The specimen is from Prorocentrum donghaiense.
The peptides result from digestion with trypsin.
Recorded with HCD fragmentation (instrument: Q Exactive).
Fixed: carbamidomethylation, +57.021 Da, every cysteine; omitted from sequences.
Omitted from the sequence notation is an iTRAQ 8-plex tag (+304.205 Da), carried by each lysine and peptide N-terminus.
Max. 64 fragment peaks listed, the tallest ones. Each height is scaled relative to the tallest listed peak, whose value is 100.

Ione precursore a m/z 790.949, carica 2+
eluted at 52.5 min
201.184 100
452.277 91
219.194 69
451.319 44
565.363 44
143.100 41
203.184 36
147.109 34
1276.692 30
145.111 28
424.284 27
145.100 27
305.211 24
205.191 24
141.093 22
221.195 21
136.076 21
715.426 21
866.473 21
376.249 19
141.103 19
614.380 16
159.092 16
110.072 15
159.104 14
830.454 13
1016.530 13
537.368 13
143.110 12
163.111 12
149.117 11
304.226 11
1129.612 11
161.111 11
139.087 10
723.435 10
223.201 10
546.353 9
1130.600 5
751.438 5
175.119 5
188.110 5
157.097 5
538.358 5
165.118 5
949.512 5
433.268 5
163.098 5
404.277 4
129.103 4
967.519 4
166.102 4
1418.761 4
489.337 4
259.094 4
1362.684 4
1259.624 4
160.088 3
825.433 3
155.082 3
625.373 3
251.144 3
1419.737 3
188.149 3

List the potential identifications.
FLWDTYK
Confidence: confident, 99%
Not ruled out: n/a

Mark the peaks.
452.277: b_1; 451.319: y_1; 565.363: b_2; 424.284: a_1; 305.211: cleaved tag; 136.076: immonium Y; 715.426: y_3; 866.473: b_4; 614.380: y_2; 159.092: immonium W; 830.454: y_4; 1016.530: y_5; 537.368: a_2; 1129.612: y_6; 1130.600: b_6; 751.438: b_3; 949.512: b_5-H2O; 967.519: b_5